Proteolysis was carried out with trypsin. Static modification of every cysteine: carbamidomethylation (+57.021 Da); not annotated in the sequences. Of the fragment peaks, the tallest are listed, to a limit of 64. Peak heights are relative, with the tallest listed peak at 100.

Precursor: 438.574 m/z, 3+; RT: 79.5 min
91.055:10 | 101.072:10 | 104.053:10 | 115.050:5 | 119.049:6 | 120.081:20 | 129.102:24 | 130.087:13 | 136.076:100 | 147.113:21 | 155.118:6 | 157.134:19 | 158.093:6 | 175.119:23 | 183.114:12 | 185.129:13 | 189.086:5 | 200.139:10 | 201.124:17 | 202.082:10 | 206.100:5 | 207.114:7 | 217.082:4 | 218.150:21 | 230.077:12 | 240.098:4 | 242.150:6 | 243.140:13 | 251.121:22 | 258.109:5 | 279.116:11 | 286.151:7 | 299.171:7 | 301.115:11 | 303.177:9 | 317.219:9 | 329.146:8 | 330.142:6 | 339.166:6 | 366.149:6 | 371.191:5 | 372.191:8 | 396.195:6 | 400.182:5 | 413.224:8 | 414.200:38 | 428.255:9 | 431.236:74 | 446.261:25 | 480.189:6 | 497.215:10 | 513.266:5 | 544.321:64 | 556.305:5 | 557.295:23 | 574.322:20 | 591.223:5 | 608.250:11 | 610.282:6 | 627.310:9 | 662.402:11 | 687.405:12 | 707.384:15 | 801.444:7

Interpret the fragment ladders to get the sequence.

In neutral form, the 3+ precursor at m/z 438.574 has a mass of 1312.700 Da.

y series, C-terminal end first, starting from the mass of water plus a proton (19.018):
y1 147.113: +128.095 = K
y2 218.150: +71.037 = A
y3 317.219: +99.069 = V
y4 446.261: +129.042 = E
y5 574.322: +128.061 = Q
y6 687.405: +113.083 = L/I
y7 801.444: +114.039 = N
Beyond the last y ion, up to the whole peptide (MH+): 512.26 = a gap, left open

b series, read from the N-terminus, beginning at a proton (1.007):
b2 185.129: +184.122 = a gap that may be A + L/I (this step gives no order)
b3 299.171: +114.042 = N
b4 414.200: +115.029 = D
b5 513.266: +99.066 = V
b6 627.310: +114.044 = N

These singly charged ions give only part of the sequence: [gap 184.122]NDVNLQEVAK. Any L could be I.

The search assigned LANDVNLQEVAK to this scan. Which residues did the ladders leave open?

LA accounts for the 184.122 gap (calc. 184.121).
The peptide's calculated mass is 1312.699 Da.

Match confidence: 0.99
Marked peaks: Q immonium 101.072; y1-H2O 129.102; y1-NH3 130.087; y1 147.113; a2 157.134; b2 185.129; y2-H2O 200.139; y2-NH3 201.124; y2 218.150; b3 299.171; internal AND 301.115; y3 317.219; internal NDV 329.146; internal LQE 371.191; internal ANDV 400.182; b4 414.200; y4-H2O 428.255; y4 446.261; b5 513.266; y5-H2O 556.305; y5-NH3 557.295; y5 574.322; b6-NH3 610.282; b6 627.310; y6 687.405; y7 801.444
Another precursor seems to contribute: MFSNQYIQQR (3+, m/z 438.88): y1 175.119; b2 279.116; y2 303.177; b3 366.149; y3 431.236; b4 480.189; y4 544.321; b5 608.250; y5 707.384